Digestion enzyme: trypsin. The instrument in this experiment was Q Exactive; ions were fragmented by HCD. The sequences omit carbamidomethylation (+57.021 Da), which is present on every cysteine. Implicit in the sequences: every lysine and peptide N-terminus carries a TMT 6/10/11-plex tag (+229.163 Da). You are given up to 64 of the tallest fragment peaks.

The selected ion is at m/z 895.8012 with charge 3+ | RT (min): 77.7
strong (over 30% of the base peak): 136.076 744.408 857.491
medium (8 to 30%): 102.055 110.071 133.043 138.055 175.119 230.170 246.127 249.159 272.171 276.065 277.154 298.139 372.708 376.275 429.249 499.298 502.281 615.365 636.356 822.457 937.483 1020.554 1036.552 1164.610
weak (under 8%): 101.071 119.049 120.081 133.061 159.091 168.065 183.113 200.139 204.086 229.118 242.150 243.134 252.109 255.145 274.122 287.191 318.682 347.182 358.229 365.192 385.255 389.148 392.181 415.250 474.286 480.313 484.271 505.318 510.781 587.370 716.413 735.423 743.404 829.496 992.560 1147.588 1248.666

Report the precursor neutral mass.
A neutral mass of 2684.382 Da follows from (m/z − 1.00728) × 3.

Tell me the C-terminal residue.
It is arginine (R).

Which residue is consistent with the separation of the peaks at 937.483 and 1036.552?
With a residue mass of 99.068, valine (V) matches the gap of 99.069.

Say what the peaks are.
175.119 [y1 +R] | 272.171 [y2 +P] | 385.255 [y3 +L] | 499.298 [y4 +N] | 636.356 [y5 +H] | 318.682 [y5++] | 735.423 [y6 +V] | 822.457 [y7 +S] | 937.483 [y8 +D] | 1036.552 [y9 +V] | 1164.610 [y10 +Q] | 287.191 [b1 +G] | 358.229 [b2 +A] | 415.250 [b3 +G] | 502.281 [b4 +S] | 615.365 [b5 +L] | 744.408 [b6 +E] | 857.491 [b7 +L] | 1020.554 [b8 +Y] | 1248.666 [b10 +LD] | 255.145 [y2-NH3] | 1147.588 [y10-NH3] | 484.271 [b4-H2O] | 474.286 [a4] | 587.370 [a5] | 716.413 [a6] | 829.496 [a7] | 992.560 [a8] | 229.118 [int. LD] | 242.150 [int. IQ] | 243.134 [int. LE] | 246.127 [int. CI-CO] | 249.159 [int. LY-CO] | 252.109 [int. HN] | 274.122 [int. CI] | 276.065 [int. DC] | 277.154 [int. LY] | 365.192 [int. HNL] | 389.148 [int. LDC] | 392.181 [int. YLD] | 101.071 [imm(Q)] | 102.055 [imm(E)] | 110.071 [imm(H)] | 133.043 [imm(C(cam))] | 136.076 [imm(Y)] | 230.170 [cleaved tag]

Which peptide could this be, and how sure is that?
GAGSLELYLDCIQVDSVHNLPR (confidence 99%)

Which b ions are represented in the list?
b1, b2, b3, b4, b5, b6, b7, b8 and b10.

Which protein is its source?
Thrombospondin-4 (THBS4, P35443), residues 137 to 158.

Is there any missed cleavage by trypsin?
No missed sites.

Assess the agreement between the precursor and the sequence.
The expected m/z is 895.8004, making the error +0.8 ppm.